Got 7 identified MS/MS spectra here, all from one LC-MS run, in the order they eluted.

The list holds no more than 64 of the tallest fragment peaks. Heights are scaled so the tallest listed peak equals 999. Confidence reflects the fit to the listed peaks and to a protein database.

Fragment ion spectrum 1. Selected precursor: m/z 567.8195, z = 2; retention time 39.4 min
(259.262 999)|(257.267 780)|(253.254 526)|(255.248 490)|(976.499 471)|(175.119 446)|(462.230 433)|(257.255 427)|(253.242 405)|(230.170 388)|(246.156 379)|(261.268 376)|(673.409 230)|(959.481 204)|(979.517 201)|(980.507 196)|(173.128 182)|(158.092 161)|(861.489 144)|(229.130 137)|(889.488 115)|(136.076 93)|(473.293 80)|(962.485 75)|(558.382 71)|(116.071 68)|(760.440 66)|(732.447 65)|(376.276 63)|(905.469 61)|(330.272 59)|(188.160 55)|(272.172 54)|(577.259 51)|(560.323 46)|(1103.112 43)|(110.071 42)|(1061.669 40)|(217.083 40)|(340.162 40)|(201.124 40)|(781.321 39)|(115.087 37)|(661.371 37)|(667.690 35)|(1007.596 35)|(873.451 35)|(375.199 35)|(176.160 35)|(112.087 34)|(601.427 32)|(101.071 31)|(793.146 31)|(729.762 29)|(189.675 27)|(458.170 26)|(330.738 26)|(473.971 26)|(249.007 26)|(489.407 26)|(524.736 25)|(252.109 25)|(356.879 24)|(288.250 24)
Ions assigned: y1 +R (175.12); y2 +A (246.16); y3 +E (375.20); y4 +S (462.23); y5 +D (577.26); b2 +SL (201.12); b3 +K[TMT6plex] (558.38); b4 +D (673.41); b5 +S (760.44); b6 +E (889.49); y1-NH3 (158.09); y2-NH3 (229.13); a2 (173.13); a5 (732.45); a6 (861.49); int. K[TMT6plex]DS (560.32); Imm-R-NH3 (112.09); tag ion (230.17)
Putative IDs: {"SLK[TMT6plex]DSEAR": "high, 99%"}
Modifications: a TMT 6/10/11-plex tag on K3
Calculated mass: 1133.6243 Da
Matched intensity: 32%
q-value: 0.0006
Order not fixed by the main ion series: S1-L2

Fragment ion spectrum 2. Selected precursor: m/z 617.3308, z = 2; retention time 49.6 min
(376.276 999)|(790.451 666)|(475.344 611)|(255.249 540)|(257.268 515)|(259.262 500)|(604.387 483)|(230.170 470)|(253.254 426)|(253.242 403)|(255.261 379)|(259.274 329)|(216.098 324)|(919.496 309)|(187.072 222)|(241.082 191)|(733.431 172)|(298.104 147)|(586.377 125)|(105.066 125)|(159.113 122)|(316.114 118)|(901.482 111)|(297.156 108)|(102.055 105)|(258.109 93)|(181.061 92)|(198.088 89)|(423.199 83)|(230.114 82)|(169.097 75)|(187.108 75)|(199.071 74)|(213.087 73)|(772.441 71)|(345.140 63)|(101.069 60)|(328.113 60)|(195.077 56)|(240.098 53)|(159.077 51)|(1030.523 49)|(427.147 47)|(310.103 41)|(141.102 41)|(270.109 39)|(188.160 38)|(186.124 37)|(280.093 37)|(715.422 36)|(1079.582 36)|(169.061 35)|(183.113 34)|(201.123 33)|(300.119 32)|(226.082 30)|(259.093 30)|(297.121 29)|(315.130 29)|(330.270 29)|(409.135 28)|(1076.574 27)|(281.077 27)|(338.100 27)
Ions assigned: y1 +K[TMT6plex] (376.28); y2 +V (475.34); y3 +E (604.39); y4 +E (733.43); y5 +G (790.45); y6 +E (919.50); b2 +VS (187.11); y3-H2O (586.38); y4-H2O (715.42); y5-H2O (772.44); y6-H2O (901.48); y7-NH3 (1030.52); b2-H2O (169.10); b3-H2O (297.16); a2 (159.11); int. QEG-H2O (297.12); int. EGE-H2O (298.10); int. QEG (315.13); int. EGE (316.11); int. SQE (345.14); Imm-E (102.06); tag ion (230.17)
Putative IDs: {"VSQEGEEVK[TMT6plex]": "high, 99%"}
Modifications: a TMT 6/10/11-plex tag on K9
Calculated mass: 1232.6451 Da
Matched intensity: 48%
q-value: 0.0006
Protein match: Vitellogenin (MGAL_10B083961, A0A8B6F3S5)
Order not fixed by the main ion series: V1-S2

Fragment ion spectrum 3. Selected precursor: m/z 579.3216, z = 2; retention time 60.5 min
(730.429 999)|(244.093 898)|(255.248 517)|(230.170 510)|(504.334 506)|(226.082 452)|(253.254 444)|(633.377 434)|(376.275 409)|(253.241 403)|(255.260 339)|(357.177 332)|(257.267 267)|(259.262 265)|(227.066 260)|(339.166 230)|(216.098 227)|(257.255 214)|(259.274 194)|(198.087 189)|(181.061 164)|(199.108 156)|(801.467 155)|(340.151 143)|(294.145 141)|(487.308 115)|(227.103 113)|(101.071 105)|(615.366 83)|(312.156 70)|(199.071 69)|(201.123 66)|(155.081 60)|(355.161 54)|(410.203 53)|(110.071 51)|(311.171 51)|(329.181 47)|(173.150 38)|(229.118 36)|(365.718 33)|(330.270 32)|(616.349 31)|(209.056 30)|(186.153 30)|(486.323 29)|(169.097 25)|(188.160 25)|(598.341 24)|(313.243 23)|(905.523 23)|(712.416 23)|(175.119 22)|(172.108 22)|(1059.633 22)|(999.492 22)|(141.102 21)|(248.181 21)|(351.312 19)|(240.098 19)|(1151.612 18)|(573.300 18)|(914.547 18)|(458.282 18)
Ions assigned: y1 +K[TMT6plex] (376.28); y2 +Q (504.33); y3 +E (633.38); y4 +P (730.43); y4++ (365.72); y5 +A (801.47); y6 +L (914.55); b2 +QD (244.09); b3 +L (357.18); y2-H2O (486.32); y2-NH3 (487.31); y3-H2O (615.37); y3-NH3 (616.35); y4-H2O (712.42); b2-H2O (226.08); b2-NH3 (227.07); b3-H2O (339.17); b3-NH3 (340.15); b4-H2O (410.20); a1 (101.07); a2 (216.10); a3 (329.18); int. AP-CO (141.10); int. AP (169.10); int. PE-CO (199.11); int. DL-CO (201.12); int. PE (227.10); int. DL (229.12); int. PEQ (355.16); tag ion (230.17)
Putative IDs: {"QDLAPEQK[TMT6plex]": "high, 99%"}
Modifications: a TMT 6/10/11-plex tag on K8
Calculated mass: 1156.6291 Da
Matched intensity: 63%
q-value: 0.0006
Protein match: Vitellogenin domain-containing protein (MGAL_10B068583, A0A8B6DJL7)
Order not fixed by the main ion series: Q1-D2

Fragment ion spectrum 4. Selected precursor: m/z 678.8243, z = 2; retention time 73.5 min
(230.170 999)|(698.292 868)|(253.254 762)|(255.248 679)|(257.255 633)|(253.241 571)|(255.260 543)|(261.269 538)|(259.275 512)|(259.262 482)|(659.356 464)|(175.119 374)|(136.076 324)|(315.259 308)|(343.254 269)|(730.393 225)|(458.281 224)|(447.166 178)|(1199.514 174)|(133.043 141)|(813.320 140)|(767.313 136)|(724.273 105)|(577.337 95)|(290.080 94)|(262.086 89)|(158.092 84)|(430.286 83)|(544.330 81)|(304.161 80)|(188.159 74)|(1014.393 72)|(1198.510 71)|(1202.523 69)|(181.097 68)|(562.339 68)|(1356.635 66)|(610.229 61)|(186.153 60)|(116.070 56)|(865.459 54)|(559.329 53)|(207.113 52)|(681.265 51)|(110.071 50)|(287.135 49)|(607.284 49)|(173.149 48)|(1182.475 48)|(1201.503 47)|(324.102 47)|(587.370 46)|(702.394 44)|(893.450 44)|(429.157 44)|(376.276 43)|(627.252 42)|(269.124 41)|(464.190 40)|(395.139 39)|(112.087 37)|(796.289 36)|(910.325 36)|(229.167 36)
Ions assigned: y1 +R (175.12); y2 +E (304.16); y3 +C[Carbamidomethyl] (464.19); y4 +Y (627.25); y5 +A (698.29); y6 +N[Deamidated] (813.32); y8 +SN (1014.39); b1 +[TMT6plex]-L (343.25); b2 +S (430.29); b3 +N (544.33); b4 +N[Deamidated] (659.36); b5 +A (730.39); b6 +Y (893.45); y1-NH3 (158.09); y2-NH3 (287.14); y3-NH3 (447.17); y4-NH3 (610.23); y5-NH3 (681.27); y6-NH3 (796.29); a1 (315.26); a5 (702.39); a6 (865.46); precursor (1356.64); int. AYC[Carbamidomethyl] (395.14); Imm-R-NH3 (112.09); Imm-C(cam) (133.04); Imm-Y (136.08); tag ion (230.17)
Putative IDs: {"[TMT6plex]-LSNN[Deamidated]AYC[Carbamidomethyl]ER": "high, 99%"}
Modifications: a TMT 6/10/11-plex tag on the N-terminus, deamidation on N4 and carbamidomethylation on C7
Calculated mass: 1355.6343 Da
Matched intensity: 44%
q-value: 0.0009
Protein match: NADH dehydrogenase [ubiquinone] 1 alpha subcomplex subunit 7 (MGAL_10B058438, A0A8B6FLR3)
Order not fixed by the main ion series: none

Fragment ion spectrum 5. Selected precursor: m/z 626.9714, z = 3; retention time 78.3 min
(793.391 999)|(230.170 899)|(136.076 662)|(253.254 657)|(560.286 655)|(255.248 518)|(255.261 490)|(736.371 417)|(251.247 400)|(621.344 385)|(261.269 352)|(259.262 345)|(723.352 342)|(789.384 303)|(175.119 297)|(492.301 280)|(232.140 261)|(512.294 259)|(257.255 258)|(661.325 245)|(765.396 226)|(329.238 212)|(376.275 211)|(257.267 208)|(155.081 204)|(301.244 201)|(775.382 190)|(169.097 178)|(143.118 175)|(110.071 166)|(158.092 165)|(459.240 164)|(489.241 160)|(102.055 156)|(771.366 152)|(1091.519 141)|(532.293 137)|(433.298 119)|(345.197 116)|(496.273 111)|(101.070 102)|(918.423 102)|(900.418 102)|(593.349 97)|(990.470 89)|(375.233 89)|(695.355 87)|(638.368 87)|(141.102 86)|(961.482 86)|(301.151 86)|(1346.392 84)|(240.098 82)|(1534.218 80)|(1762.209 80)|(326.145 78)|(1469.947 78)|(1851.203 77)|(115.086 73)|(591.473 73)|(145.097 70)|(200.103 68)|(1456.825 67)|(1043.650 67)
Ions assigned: y1 +R (175.12); y2 +G (232.14); y4 +QE (489.24); y6 +TA (661.33); y7 +Q (789.38); y8 +E (918.42); b1 +[TMT6plex]-V (329.24); b2 +Y (492.30); b3 +E (621.34); b4 +N[Deamidated] (736.37); b5 +G (793.39); b7 +PA (961.48); y1-NH3 (158.09); y7-H2O (771.37); y8-H2O (900.42); b5-H2O (775.38); a1 (301.24); a3 (593.35); a5 (765.40); int. PA-CO (141.10); int. GP (155.08); int. PA (169.10); int. AQ (200.10); int. QTA (301.15); Imm-Q (101.07); Imm-E (102.06); Imm-Y (136.08); tag ion (230.17)
Putative IDs: {"[TMT6plex]-VYEN[Deamidated]GPAEQTAQEGR": "high, 99%"}
Modifications: a TMT 6/10/11-plex tag on the N-terminus and deamidation on N4
Calculated mass: 1877.8958 Da
Matched intensity: 51%
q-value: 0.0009
Protein match: RNA helicase (MGAL_10B055358, A0A8B6C6W9)
Order not fixed by the main ion series: P6-A7, T10-A11, Q12-E13

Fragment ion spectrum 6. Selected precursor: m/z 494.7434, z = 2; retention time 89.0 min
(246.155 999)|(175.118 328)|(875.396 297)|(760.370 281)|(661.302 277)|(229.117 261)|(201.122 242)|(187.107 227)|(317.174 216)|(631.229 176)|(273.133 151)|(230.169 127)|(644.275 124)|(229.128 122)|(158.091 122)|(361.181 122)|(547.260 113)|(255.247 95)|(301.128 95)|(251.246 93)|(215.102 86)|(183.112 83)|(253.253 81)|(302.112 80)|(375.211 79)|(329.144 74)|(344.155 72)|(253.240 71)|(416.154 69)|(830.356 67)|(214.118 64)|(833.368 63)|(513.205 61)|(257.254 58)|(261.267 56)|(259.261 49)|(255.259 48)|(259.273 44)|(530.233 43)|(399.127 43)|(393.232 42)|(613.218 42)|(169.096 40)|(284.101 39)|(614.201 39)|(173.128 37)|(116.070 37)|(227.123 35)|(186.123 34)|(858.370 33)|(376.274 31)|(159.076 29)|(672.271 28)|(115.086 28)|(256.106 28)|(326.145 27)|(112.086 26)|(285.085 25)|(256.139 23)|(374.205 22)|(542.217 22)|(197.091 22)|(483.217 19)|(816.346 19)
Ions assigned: y1 +R (175.12); y2 +A (246.16); y3 +D (361.18); y4 +W (547.26); y5 +N (661.30); y6 +V (760.37); y7 +D (875.40); b2 +ID (229.12); y1-NH3 (158.09); y2-NH3 (229.13); y3-NH3 (344.16); y4-NH3 (530.23); y5-NH3 (644.28); y7-NH3 (858.37); a2 (201.12); int. VN-CO (186.12); int. DV-CO (187.11); int. VN (214.12); int. DV (215.10); int. NW-CO (273.13); int. NW (301.13); int. WD (302.11); int. DVN (329.14); int. NWD (416.15); Imm-R-NH3 (112.09)
Putative IDs: {"IDVNWDAR": "high, 99%"}
Modifications: none
Calculated mass: 987.4774 Da
Matched intensity: 67%
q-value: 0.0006
Protein match: Vitellogenin domain-containing protein (MGAL_10B068583, A0A8B6DJL7)
Order not fixed by the main ion series: none

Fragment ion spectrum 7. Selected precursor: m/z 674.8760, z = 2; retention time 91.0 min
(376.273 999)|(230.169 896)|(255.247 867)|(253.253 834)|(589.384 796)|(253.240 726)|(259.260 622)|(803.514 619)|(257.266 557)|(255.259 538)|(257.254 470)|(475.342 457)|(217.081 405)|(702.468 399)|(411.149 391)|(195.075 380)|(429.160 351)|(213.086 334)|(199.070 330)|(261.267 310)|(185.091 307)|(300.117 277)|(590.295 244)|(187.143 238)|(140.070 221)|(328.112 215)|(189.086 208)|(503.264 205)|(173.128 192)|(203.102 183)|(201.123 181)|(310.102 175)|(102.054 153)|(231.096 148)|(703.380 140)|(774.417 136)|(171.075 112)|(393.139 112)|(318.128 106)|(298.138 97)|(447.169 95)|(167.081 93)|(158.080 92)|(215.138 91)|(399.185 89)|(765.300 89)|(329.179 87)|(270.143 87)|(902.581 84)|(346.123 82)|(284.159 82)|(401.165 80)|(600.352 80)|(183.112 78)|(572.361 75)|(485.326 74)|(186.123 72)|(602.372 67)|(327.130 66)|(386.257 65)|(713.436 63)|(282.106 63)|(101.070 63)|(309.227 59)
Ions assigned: y1 +K[TMT6plex] (376.27); y2 +V (475.34); y3 +N (589.38); y4 +L (702.47); y5 +T (803.51); y6 +V (902.58); b2 +ET (231.10); b3 +D (346.12); b4 +T (447.17); y3-NH3 (572.36); b2-H2O (213.09); b3-H2O (328.11); b4-H2O (429.16); a1 (102.05); a2 (203.10); a3 (318.13); int. TLN (329.18); tag ion (230.17)
Putative IDs: {"ETDTVTLNVK[TMT6plex]": "high, 99%"}
Modifications: a TMT 6/10/11-plex tag on K10
Calculated mass: 1347.7449 Da
Matched intensity: 36%
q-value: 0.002
Protein match: Obscurin-RhoGEF (MGAL_10B050380, A0A8B6D3Z8)
Order not fixed by the main ion series: E1-T2

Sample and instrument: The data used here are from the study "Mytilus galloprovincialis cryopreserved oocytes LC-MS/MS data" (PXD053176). Sample species: Mytilus galloprovincialis. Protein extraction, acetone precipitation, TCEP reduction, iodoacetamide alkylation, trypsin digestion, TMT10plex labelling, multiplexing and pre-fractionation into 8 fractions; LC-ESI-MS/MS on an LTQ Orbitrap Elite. Recorded for this sample: material: oocytes; multiplexed conditions: seawater control, DMSO 1.5 M, ethylene glycol 1.5 M, each cryoprotectant with flash freezing or monitored slow freezing; fraction: 1. The proteins had been digested by trypsin. The instrument was LTQ Orbitrap Elite.